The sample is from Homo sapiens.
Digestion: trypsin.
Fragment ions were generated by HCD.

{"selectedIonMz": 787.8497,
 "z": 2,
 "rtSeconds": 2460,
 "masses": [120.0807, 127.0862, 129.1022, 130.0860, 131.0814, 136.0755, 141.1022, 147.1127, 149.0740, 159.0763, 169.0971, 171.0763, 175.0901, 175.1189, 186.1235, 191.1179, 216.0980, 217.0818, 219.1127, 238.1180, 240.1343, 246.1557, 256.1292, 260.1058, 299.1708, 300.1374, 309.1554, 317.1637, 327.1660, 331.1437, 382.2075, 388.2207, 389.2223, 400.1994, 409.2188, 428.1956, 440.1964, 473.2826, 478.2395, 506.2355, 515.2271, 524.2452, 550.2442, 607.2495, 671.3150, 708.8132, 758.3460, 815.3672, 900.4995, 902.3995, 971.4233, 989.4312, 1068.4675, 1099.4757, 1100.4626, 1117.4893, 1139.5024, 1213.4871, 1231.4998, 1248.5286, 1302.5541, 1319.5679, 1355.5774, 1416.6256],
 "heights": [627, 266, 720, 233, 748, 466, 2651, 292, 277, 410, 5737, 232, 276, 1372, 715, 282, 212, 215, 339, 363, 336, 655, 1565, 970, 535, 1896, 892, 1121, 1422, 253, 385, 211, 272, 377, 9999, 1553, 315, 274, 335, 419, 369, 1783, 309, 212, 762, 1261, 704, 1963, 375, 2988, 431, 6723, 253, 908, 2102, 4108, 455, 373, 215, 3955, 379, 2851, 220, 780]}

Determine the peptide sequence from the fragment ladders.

Given a precursor m/z of 787.8497 and a charge of 2+, the neutral mass equals 1573.685 Da.

y series, read from the C-terminus, beginning at water plus a proton (19.018):
y1 175.1189: +156.1011 = R
y2 246.1557: +71.0368 = A
y3 409.2188: +163.0631 = Y
y4 524.2452: +115.0264 = a gap consistent with D
y5 671.3150: +147.0698 = F
y6 758.3460: +87.0310 = S
y7 815.3672: +57.0212 = G
y8 902.3995: +87.0323 = S
y9 989.4312: +87.0317 = S
y10 1117.4893: +128.0581 = Q
y11 1248.5286: +131.0393 = M
y12 1319.5679: +71.0393 = A
y13 1416.6256: +97.0577 = P
What is left from the last y ion to MH+: 158.07 = a gap consistent with A + S, or G + T

b ladder as read from the N-terminus, with a proton (1.007) as the base:
b2 159.0763: +158.0690 = a gap consistent with A + S, or G + T
b3 256.1292: +97.0529 = P
b4 327.1660: +71.0368 = A

Partial sequence: (158.0690 Da)PAMQSSGSF(115.0264 Da)YAR.

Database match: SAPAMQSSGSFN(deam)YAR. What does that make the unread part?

- SA: calculated 158.069, observed 158.0690
- N(deam): calculated 115.027, observed 115.0264
Its calculated mass is 1573.683 Da, and the precursor gives 1573.685.

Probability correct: 99%
What each peak is: 175.12 y1 +R, 246.16 y2 +A, 409.22 y3 +Y, 524.25 y4 +N(deam), 671.32 y5 +F, 758.35 y6 +S, 815.37 y7 +G, 902.40 y8 +S, 989.43 y9 +S, 1117.49 y10 +Q, 1248.53 y11 +M, 1319.57 y12 +A, 1416.63 y13 +P, 708.81 y13²⁺, 159.08 b2 +SA, 256.13 b3 +P, 327.17 b4 +A, 506.24 y4-H2O, 971.42 y9-H2O, 1099.48 y10-H2O, 1100.46 y10-NH3, 550.24 y10-H2O²⁺, 1231.50 y11-NH3, 238.12 b3-H2O, 309.16 b4-H2O, 440.20 b5-H2O, 131.08 a2, 299.17 a4, 141.10 internal AP-CO, 169.10 internal AP, 216.10 internal QS, 240.13 internal APA, 260.11 internal MQ, 300.14 internal PAM, 331.14 internal AMQ, 428.20 internal PAMQ, 515.23 internal PAMQS, 120.08 Imm-F, 136.08 Imm-Y